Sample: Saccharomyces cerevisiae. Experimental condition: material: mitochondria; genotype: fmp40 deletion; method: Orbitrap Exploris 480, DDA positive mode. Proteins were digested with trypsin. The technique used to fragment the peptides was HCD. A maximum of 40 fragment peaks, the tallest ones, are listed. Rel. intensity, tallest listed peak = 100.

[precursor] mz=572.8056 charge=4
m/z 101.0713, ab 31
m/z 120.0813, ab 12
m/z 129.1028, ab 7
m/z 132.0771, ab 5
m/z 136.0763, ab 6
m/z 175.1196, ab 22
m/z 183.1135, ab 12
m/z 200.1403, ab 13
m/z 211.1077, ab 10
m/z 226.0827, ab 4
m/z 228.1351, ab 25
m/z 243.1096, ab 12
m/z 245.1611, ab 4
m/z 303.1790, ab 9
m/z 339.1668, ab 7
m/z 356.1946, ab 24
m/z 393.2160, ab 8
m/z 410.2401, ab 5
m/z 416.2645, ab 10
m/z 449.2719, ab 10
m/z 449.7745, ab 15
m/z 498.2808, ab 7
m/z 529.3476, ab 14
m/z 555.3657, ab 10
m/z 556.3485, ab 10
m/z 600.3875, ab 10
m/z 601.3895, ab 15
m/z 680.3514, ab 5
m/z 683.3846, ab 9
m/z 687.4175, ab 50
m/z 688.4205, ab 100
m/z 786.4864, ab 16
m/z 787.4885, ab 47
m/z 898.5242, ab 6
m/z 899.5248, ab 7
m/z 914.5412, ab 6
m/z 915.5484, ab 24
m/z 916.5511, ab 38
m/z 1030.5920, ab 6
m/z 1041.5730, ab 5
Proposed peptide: ARPITSGVFTADYLDKDKYK [0.60]
Neutral mass: 2287.193 Da
Fragment annotation:
m/z 101.0713, ab 31, annotation unknown
m/z 120.0813, ab 12, annotation F immonium
m/z 129.1028, ab 7, annotation y1-H2O
m/z 132.0771, ab 5, annotation unknown
m/z 136.0763, ab 6, annotation Y immonium
m/z 175.1196, ab 22, annotation unknown
m/z 183.1135, ab 12, annotation unknown
m/z 200.1403, ab 13, annotation unknown
m/z 211.1077, ab 10, annotation unknown
m/z 226.0827, ab 4, annotation unknown
m/z 228.1351, ab 25, annotation unknown
m/z 243.1096, ab 12, annotation unknown
m/z 245.1611, ab 4, annotation unknown
m/z 303.1790, ab 9, annotation unknown
m/z 339.1668, ab 7, annotation unknown
m/z 356.1946, ab 24, annotation unknown
m/z 393.2160, ab 8, annotation unknown
m/z 410.2401, ab 5, annotation unknown
m/z 416.2645, ab 10, annotation unknown
m/z 449.2719, ab 10, annotation unknown
m/z 449.7745, ab 15, annotation unknown
m/z 498.2808, ab 7, annotation unknown
m/z 529.3476, ab 14, annotation unknown
m/z 555.3657, ab 10, annotation unknown
m/z 556.3485, ab 10, annotation unknown
m/z 600.3875, ab 10, annotation unknown
m/z 601.3895, ab 15, annotation unknown
m/z 680.3514, ab 5, annotation y11(2+)
m/z 683.3846, ab 9, annotation b7
m/z 687.4175, ab 50, annotation unknown
m/z 688.4205, ab 100, annotation unknown
m/z 786.4864, ab 16, annotation unknown
m/z 787.4885, ab 47, annotation unknown
m/z 898.5242, ab 6, annotation unknown
m/z 899.5248, ab 7, annotation unknown
m/z 914.5412, ab 6, annotation unknown
m/z 915.5484, ab 24, annotation unknown
m/z 916.5511, ab 38, annotation unknown
m/z 1030.5920, ab 6, annotation unknown
m/z 1041.5730, ab 5, annotation unknown